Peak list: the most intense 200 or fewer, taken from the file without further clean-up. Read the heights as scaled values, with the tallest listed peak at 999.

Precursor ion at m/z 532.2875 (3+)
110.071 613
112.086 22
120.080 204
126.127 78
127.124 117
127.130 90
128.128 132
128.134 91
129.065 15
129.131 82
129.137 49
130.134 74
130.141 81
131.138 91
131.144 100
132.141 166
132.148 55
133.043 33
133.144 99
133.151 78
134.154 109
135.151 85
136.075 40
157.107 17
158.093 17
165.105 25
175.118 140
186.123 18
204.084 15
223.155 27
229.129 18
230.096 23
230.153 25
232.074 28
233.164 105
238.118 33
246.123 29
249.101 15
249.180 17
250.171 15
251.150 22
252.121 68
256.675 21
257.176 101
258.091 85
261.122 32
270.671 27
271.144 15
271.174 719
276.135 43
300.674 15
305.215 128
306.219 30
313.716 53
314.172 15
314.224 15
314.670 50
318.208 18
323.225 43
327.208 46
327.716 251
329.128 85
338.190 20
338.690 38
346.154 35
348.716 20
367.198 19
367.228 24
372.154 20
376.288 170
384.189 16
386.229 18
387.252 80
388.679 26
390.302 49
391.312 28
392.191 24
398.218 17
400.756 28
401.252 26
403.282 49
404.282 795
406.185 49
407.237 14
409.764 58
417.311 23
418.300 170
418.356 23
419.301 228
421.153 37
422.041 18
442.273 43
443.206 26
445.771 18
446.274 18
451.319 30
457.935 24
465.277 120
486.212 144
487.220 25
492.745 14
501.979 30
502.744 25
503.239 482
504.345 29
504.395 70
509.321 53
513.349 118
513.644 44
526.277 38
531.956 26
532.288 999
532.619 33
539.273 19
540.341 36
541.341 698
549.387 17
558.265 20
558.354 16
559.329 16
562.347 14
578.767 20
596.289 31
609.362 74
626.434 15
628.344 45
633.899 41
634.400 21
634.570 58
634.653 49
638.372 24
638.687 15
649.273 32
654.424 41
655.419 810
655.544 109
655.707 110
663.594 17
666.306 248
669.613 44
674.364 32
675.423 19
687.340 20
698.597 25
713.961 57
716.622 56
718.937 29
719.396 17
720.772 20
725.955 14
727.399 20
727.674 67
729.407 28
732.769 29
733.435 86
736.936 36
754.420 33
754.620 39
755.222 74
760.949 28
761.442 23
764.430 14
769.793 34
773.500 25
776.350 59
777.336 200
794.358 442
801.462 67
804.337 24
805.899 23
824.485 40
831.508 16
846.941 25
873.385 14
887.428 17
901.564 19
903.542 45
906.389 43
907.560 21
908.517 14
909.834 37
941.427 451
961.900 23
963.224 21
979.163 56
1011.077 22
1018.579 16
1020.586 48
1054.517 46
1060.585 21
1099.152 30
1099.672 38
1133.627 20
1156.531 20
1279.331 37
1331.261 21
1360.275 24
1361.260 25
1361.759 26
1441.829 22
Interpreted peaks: 175.118 y(1); 406.185 y(3); 503.239 y(4); 252.121 y(4)^2; 666.306 y(5); 794.358 y(6); 941.427 y(7); 1054.517 y(8); 596.289 y(9)^2; 404.282 b(1); 541.341 b(2); 271.174 b(2)^2; 654.424 b(3); 327.716 b(3)^2; 401.252 b(4)^2; 465.277 b(5)^2; 157.107 y(1)-H2O; 158.093 y(1)-NH3; 229.129 y(2)-NH3; 486.212 y(4)-NH3; 649.273 y(5)-NH3; 777.336 y(6)-NH3; 376.288 a(1); 513.349 a(2); 626.434 a(3); 526.277 precursor-H2O^3; 532.288 precursor^3; 223.155 HL-CO internal; 230.096 PC[Carbamidomethyl]-CO internal; 232.074 C[Carbamidomethyl]A internal; 251.150 HL internal; 258.091 PC[Carbamidomethyl] internal; 261.122 YP internal; 276.135 FQ internal; 329.128 PC[Carbamidomethyl]A internal; 398.218 HLF internal; 421.153 YPC[Carbamidomethyl] internal; 110.071 imm. H; 112.086 imm. R-NH3; 120.080 imm. F; 133.043 imm. C(cam); 136.075 imm. Y; 305.215 whole tag; 126.127 tag reporter; 127.124 tag reporter; 127.130 tag reporter; 128.128 tag reporter; 128.134 tag reporter; 129.131 tag reporter; 129.137 tag reporter; 130.134 tag reporter; 130.141 tag reporter; 131.138 tag reporter; 131.144 tag reporter; 132.141 tag reporter; 132.148 tag reporter; 133.144 tag reporter; 133.151 tag reporter; 134.154 tag reporter; 135.151 tag reporter; 306.219 whole tag+i; 487.220 y(4)-NH3+i; 532.619 precursor^3+i
Interpretation: [TMTpro]-VHLFQYPC[Carbamidomethyl]AR
Estimated confidence: very high
Runners-up: n/a
Error: -0.2 ppm
Matched intensity: 63%
Bonds covered: 8 of 9
Species: Homo sapiens
Precursor neutral mass: 1593.841 Da

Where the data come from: Species of origin: Homo sapiens. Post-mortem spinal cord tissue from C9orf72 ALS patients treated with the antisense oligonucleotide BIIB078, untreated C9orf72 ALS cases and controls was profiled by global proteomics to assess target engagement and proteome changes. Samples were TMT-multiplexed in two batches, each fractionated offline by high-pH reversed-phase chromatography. Recorded for this sample: run type: fraction series; material: spinal cord tissue; extract: high-pH reversed-phase peptide fraction; fraction: 23. Enzymatic digestion was performed using trypsin. Mass spectrometer: Orbitrap Astral. Fragmentation method: HCD.